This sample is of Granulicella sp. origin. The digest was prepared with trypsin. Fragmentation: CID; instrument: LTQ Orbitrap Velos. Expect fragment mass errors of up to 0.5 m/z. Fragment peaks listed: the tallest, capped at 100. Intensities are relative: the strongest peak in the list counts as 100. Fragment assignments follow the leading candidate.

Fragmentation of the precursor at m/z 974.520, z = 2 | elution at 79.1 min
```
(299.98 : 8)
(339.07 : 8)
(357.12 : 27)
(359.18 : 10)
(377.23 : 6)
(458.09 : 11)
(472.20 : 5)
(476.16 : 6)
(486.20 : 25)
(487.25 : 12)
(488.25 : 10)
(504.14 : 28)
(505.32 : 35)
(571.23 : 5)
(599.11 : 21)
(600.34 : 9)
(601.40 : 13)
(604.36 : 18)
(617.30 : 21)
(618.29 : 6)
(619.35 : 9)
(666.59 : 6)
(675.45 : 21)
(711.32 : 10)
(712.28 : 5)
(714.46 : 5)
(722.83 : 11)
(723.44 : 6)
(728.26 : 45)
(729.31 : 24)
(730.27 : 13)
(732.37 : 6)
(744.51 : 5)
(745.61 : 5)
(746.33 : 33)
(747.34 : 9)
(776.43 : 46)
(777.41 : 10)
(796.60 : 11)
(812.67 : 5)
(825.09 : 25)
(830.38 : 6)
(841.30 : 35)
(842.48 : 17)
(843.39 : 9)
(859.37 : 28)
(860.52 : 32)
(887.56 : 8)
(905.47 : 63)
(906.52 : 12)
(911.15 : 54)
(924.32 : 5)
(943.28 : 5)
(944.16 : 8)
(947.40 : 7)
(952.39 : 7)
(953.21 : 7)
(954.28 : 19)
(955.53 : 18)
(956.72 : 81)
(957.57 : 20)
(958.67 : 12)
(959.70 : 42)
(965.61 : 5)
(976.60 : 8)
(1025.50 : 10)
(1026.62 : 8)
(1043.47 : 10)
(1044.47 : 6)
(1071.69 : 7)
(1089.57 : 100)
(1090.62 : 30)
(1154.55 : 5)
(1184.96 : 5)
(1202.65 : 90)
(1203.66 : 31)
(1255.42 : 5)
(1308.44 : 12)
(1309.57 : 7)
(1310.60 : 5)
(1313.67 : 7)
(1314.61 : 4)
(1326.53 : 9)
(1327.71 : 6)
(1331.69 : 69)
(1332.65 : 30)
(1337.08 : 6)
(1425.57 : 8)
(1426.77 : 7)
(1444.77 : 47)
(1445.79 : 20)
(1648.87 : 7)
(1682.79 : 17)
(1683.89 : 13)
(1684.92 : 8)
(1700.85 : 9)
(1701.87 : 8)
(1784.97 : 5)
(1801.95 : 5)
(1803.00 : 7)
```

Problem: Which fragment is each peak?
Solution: 377.23 -> y3 | 505.32 -> y4 | 604.36 -> y5 | 675.45 -> y6 | 776.43 -> y7 | 905.47 -> y8 | 976.60 -> y9 | 1089.57 -> y10 | 1202.65 -> y11 | 1331.69 -> y12 | 666.59 -> y12++ | 1444.77 -> y13 | 722.83 -> y13++ | 796.60 -> y14++ | 1648.87 -> y15 | 825.09 -> y15++ | 299.98 -> b3 | 357.12 -> b4 | 504.14 -> b5 | 617.30 -> b6 | 746.33 -> b7 | 859.37 -> b8 | 1043.47 -> b10 | 1700.85 -> b16 | 1801.95 -> b17 | 359.18 -> y3-H2O | 1071.69 -> y10-H2O | 1313.67 -> y12-H2O | 339.07 -> b4-H2O | 486.20 -> b5-H2O | 599.11 -> b6-H2O | 728.26 -> b7-H2O | 841.30 -> b8-H2O | 955.53 -> b9-NH3 | 1025.50 -> b10-H2O | 1154.55 -> b11-H2O | 1326.53 -> b13-H2O | 1682.79 -> b16-H2O | 1784.97 -> b17-NH3 | 476.16 -> a5 | 965.61 -> p-H2O++ | 618.29 -> b6 M+1 | 747.34 -> b7 M+1 | 777.41 -> y7 M+1 | 842.48 -> b8-H2O M+1 | 906.52 -> y8 M+1 | 1044.47 -> b10 M+1 | 1090.62 -> y10 M+1 | 1203.66 -> y11 M+1 | 1332.65 -> y12 M+1 | 1445.79 -> y13 M+1 | 1683.89 -> b16-H2O M+1 | 1701.87 -> b16 M+1

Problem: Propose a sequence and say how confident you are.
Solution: [Gln->pyro-Glu]-QTSGFLELLAETAVKETK
Reliability: 99%

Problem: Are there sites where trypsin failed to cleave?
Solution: Count: 1. Location: after K15.

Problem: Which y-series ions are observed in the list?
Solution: y3, y4, y5, y6, y7, y8, y9, y10, y11, y12, y13, y14 and y15.